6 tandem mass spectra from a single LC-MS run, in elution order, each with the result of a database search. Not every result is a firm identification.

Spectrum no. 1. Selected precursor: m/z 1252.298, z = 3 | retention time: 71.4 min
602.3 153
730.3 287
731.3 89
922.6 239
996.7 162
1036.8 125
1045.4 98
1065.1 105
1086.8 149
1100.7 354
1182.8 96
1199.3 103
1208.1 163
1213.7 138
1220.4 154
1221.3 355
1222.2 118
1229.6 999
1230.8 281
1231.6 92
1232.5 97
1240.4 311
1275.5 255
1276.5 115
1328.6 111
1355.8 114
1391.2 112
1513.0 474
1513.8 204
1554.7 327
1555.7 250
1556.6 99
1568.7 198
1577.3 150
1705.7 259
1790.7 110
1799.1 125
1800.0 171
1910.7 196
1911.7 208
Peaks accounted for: 602.3 (y6) | 731.3 (y7 +E) | 1328.6 (y12) | 1554.7 (y14 +PE) | 1910.7 (y18) | 1240.4 (y21²⁺ +PNK(tmt)) | 1513.0 (y26²⁺) | 1705.7 (y30²⁺) | 730.3 (b5) | 1045.4 (b8 +PFA) | 1275.5 (b10 +TE) | 922.6 (b13²⁺ +PNK(tmt)) | 1036.8 (b15²⁺ +PM) | 1065.1 (b16²⁺ +G) | 1100.7 (b17²⁺ +A) | 1213.7 (b19²⁺ +PE) | 1790.7 (b30²⁺) | 1276.5 (b10 isotope) | 1555.7 (y14 isotope) | 1911.7 (y18 isotope)
Proposed sequence: (tmt)-N(deam)GAEQPFATEPNK(tmt)PMGAPEAQC(nem)VAESGVLAR via the M+1 peak - 60% / (tmt)-NGAEQ(deam)PFATEPNK(tmt)PMGAPEAQC(nem)VAESGVLAR via the M+1 peak - 15%

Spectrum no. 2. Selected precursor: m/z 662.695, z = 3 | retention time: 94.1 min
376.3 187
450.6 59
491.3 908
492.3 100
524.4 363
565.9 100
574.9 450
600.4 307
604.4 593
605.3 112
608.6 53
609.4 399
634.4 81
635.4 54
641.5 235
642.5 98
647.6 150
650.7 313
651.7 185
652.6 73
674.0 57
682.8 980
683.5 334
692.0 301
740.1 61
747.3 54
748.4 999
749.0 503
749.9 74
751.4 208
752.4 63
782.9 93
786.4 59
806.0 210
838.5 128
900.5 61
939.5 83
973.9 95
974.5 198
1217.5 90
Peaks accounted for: 376.3 (y1 +K(tmt)) | 491.3 (y2 +S(fo)) | 604.4 (y3 +I) | 751.4 (y4 +F) | 838.5 (y5 +S) | 939.5 (y6 +T) | 786.4 (b5) | 900.5 (b6 +N) | 450.6 (b6²⁺) | 524.4 (b7²⁺ +F) | 574.9 (b8²⁺ +T) | 692.0 (b10²⁺ +SF) | 748.4 (b11²⁺ +I) | 565.9 (b8-H2O²⁺) | 1217.5 (b9-H2O) | 609.4 (b9-H2O²⁺) | 682.8 (b10-H2O²⁺) | 492.3 (y2 isotope) | 605.3 (y3 isotope) | 752.4 (y4 isotope)
Proposed sequence: (tmt)-EADIQNFTSFIS(fo)K(tmt) - 90%

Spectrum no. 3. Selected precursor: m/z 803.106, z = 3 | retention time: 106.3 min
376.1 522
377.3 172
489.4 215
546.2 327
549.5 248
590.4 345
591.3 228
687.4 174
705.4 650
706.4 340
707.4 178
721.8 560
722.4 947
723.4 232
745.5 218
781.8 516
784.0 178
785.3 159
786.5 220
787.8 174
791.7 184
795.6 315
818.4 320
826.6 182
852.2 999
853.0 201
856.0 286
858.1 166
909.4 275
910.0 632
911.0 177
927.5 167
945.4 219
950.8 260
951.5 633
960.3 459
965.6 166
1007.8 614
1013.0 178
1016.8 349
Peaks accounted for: 376.1 (y1 +K(tmt)) | 489.4 (y2 +I) | 590.4 (y3 +T) | 705.4 (y4 +D) | 818.4 (y5 +L) | 965.6 (y6 +F) | 549.5 (b7²⁺) | 721.8 (b10²⁺ +T(fo)TD) | 795.6 (b11²⁺ +F) | 852.2 (b12²⁺ +L) | 909.4 (b13²⁺ +D) | 960.3 (b14²⁺ +T) | 1016.8 (b15²⁺ +I) | 687.4 (y4-H2O) | 786.5 (b11-H2O²⁺) | 377.3 (y1 isotope) | 706.4 (y4 isotope)
Proposed sequence: (tmt)-LNEHFLNT(fo)TDFLDTIK(tmt) - 50% / (tmt)-LNEHFLNTT(fo)DFLDTIK(tmt) - 35%
The site of the modification is ambiguous.

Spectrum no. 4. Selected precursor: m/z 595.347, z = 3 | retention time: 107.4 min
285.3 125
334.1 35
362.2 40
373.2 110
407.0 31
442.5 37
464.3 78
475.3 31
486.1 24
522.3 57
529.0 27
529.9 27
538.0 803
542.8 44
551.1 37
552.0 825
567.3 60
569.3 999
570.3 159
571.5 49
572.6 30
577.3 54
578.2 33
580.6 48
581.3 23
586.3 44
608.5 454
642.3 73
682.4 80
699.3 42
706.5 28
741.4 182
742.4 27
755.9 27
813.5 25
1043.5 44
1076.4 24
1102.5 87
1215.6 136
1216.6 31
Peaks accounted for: 373.2 (y3 +PTR) | 569.3 (y5 +PV) | 285.3 (y5²⁺) | 682.4 (y6 +I) | 1043.5 (y9 +D(-h2o)TY) | 522.3 (y9²⁺) | 642.3 (b4) | 741.4 (b5 +V) | 1102.5 (b8 +D(-h2o)TY) | 552.0 (b8²⁺) | 1215.6 (b9 +I) | 608.5 (b9²⁺) | 706.5 (b11²⁺ +PV) | 542.8 (b8-H2O²⁺) | 570.3 (y5 isotope) | 742.4 (b5 isotope) | 1216.6 (b9 isotope)
Proposed sequence: (tmt)-LLDAVD(-h2o)TYIPVPTR - 55% / (tmt)-LLDAVDT(-h2o)YIPVPTR - 35%
The site of the modification is ambiguous.

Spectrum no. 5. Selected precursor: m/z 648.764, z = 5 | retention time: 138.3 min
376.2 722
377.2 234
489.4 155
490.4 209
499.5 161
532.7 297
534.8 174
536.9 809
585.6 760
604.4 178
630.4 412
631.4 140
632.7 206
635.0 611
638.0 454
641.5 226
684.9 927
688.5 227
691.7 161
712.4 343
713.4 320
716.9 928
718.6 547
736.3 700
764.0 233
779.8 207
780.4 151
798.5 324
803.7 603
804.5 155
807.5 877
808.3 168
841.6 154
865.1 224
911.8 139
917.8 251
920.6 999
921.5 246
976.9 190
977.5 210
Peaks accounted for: 376.2 (y1 +K(tmt)) | 489.4 (y2 +L) | 718.6 (y5 +AGT) | 764.0 (b12²⁺) | 807.5 (b13²⁺ +S) | 920.6 (b15²⁺ +PE) | 976.9 (b16²⁺ +I) | 377.2 (y1 isotope)
Proposed sequence: (tmt)-NDANPETHAFVTSPEIVTALAIAGTLK(tmt) via the M+1 peak - 50%

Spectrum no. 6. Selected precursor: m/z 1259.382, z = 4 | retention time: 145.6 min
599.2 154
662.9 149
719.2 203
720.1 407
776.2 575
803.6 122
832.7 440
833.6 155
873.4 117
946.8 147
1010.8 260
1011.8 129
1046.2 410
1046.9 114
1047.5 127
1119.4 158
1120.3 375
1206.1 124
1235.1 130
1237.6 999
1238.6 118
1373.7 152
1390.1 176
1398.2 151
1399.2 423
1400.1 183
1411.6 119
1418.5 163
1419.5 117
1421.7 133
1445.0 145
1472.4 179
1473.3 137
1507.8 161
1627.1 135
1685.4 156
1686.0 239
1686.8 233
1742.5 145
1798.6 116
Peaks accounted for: 873.4 (y7) | 1418.5 (y12) | 1398.2 (y24²⁺) | 1685.4 (y28²⁺) | 1798.6 (y30²⁺ +LI) | 599.2 (b7²⁺) | 662.9 (b8²⁺ +Q) | 776.2 (b10²⁺ +LL) | 832.7 (b11²⁺ +I) | 946.8 (b12²⁺ +C(nem)) | 1010.8 (b13²⁺ +Q) | 1046.2 (b14²⁺ +A) | 1419.5 (y12 isotope)
Proposed sequence: (tmt)-NTK(tmt)PPLSQLLIC(nem)QAFPAVAQC(nem)TLHTDDNATMQNGGEC(nem)LR via the M+2 peak - 50% / (tmt)-NTK(tmt)PPLSQLLIC(nem)QAFPAVAQC(nem)TLHTDDN(deam)ATMQNGGEC(nem)LR via the M+1 peak - 15% / (tmt)-N(deam)TK(tmt)PPLSQLLIC(nem)QAFPAVAQC(nem)TLHTDDNATMQNGGEC(nem)LR via the M+1 peak - 10% / (tmt)-NTK(tmt)PPLSQLLIC(nem)QAFPAVAQC(nem)TLHTDDNATMQN(deam)GGEC(nem)LR via the M+1 peak - 5%
Either deamidation, or the instrument picked a heavier isotope.

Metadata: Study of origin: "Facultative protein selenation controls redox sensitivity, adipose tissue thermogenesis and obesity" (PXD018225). The specimen is from Mus musculus. Proteins were digested with trypsin. Tandem mass spectra were obtained on LTQ Orbitrap Velos by means of CID fragmentation. The fragment scans are low resolution (about ±0.5 m/z).